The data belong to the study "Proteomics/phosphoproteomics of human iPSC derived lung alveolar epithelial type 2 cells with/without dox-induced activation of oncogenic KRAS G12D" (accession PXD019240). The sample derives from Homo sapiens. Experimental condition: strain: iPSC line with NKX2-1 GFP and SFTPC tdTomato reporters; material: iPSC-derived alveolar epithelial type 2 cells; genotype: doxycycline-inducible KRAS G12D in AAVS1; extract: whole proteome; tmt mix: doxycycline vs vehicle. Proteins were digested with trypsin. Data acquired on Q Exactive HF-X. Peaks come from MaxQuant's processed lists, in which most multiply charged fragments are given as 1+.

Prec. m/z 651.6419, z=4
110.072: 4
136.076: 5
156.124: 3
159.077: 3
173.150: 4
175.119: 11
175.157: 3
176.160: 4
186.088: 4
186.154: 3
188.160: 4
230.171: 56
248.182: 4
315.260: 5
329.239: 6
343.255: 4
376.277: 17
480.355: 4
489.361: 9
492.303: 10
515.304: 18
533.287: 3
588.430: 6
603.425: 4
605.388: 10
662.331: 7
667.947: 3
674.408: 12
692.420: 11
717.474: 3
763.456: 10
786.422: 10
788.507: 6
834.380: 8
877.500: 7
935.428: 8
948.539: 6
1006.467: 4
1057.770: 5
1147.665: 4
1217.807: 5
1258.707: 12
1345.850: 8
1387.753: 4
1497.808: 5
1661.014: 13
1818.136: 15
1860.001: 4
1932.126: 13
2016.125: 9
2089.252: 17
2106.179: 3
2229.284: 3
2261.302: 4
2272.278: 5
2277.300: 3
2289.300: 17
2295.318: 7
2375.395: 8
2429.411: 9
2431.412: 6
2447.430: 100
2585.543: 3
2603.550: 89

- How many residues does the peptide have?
  The peptide has 16 residues.

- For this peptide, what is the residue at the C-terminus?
  Lysine, i.e. K.

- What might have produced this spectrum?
  [+229.1629]-LGDGVDK[+229.1629]DEAK[+229.1629]AEVLK[+229.1629]
Probability: 99%
Other contenders: n/a

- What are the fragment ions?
  230.171 cleaved tag | 315.260 a1 | 343.255 b1 | 376.277 y1 | 489.361 y2 | 515.304 b3 | 588.430 y3 | 717.474 y4 | 786.422 b6 | 788.507 y5 | 1258.707 b8 | 1345.850 y8 | 1387.753 b9 | 1818.136 y10 | 2016.125 b13 | 2089.252 y13 | 2261.302 y15 | 2603.550 parent

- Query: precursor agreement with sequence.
  The theoretical m/z is 651.6411, which gives an error of +1.2 ppm.

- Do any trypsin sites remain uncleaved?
  2, located after K7 and K11.

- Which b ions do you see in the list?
  b1, b3, b6, b8, b9 and b13.